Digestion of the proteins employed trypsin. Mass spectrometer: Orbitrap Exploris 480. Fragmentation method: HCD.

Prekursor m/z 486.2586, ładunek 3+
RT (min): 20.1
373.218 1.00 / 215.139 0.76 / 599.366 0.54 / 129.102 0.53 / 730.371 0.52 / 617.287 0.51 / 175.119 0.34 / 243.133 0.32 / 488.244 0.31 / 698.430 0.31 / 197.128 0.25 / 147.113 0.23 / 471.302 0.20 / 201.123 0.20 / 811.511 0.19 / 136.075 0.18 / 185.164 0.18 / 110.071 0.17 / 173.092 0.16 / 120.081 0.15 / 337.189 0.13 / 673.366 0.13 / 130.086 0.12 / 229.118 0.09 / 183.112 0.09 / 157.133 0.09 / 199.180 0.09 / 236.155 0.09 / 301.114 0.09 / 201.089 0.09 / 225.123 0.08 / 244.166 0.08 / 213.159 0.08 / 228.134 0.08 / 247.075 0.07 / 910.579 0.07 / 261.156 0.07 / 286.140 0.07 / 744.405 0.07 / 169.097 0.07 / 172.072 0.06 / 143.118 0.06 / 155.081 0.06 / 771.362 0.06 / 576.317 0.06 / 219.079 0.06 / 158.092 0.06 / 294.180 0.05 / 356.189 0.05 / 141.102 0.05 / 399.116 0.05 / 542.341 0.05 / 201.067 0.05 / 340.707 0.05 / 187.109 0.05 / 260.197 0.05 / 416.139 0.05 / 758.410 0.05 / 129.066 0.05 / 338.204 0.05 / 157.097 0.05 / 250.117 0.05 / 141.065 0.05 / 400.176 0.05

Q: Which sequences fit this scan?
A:
- MDNGEVLVGAPAKR - 0.99

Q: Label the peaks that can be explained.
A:
158.092 y1-NH3
175.119 y1
219.079 a2
236.155 y4^2+
247.075 b2
471.302 y4
542.341 y5
599.366 y6
698.430 y7
811.511 y8
910.579 y9

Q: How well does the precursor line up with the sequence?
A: The calculated m/z comes out at 486.2574, for an error of +2.4 ppm.